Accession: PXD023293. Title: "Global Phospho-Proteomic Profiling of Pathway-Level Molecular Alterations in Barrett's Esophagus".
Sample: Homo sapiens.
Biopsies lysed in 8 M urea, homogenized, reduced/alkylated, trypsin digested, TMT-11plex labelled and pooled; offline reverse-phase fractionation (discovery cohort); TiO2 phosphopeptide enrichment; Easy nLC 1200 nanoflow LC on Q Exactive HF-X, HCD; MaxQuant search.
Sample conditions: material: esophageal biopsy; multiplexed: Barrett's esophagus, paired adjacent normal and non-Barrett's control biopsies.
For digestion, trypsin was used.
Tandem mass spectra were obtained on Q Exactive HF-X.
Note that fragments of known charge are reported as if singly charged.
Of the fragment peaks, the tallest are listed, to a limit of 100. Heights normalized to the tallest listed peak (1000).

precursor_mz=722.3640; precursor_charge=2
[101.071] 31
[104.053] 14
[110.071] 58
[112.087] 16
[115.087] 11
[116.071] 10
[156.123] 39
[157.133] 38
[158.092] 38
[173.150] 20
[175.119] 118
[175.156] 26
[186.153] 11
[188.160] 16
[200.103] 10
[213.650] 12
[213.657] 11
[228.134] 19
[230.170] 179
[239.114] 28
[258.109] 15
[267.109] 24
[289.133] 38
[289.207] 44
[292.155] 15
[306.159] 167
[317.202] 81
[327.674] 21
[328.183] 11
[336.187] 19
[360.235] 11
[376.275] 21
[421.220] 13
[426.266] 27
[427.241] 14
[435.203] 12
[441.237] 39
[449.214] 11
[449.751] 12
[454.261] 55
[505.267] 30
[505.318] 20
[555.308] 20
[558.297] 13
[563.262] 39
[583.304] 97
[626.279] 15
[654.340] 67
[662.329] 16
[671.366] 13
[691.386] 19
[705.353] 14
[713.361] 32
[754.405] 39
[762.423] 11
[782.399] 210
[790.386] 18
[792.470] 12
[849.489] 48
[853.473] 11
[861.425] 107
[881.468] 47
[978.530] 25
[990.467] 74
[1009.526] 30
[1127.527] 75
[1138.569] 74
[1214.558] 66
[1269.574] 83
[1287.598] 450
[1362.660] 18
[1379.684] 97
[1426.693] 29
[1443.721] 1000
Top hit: [TMT6plex]-SHEAQVQEMR
Confidence in the match: 99%
Alternatives: none
Modifications: a TMT 6/10/11-plex tag on the N-terminus
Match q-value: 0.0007
Protein: Myosin-11 (MYH11, P35749)
Residues: 1189-1198
Protein's organism: Homo sapiens
Order not fixed by the main ion series: none
Fragment assignments:
1443.721: prec
782.399: b5
230.170: tag ion
306.159: y2
175.119: y1
861.425: y7
583.304: b3
317.202: b1
1127.527: y9
990.467: y8
1138.569: b8
654.340: b4
110.071: imm. H
454.261: b2
881.468: b6
289.207: a1
754.405: a5
441.237: b6 2+
563.262: y4
289.133: y2-NH3
158.092: y1-NH3
713.361: prec-H2O 2+
101.071: imm. Q
1009.526: b7
505.267: b7 2+
426.266: a2
555.308: a3
790.386: y6
112.087: imm. R-NH3
662.329: y5
104.053: imm. M
435.203: y3
853.473: a6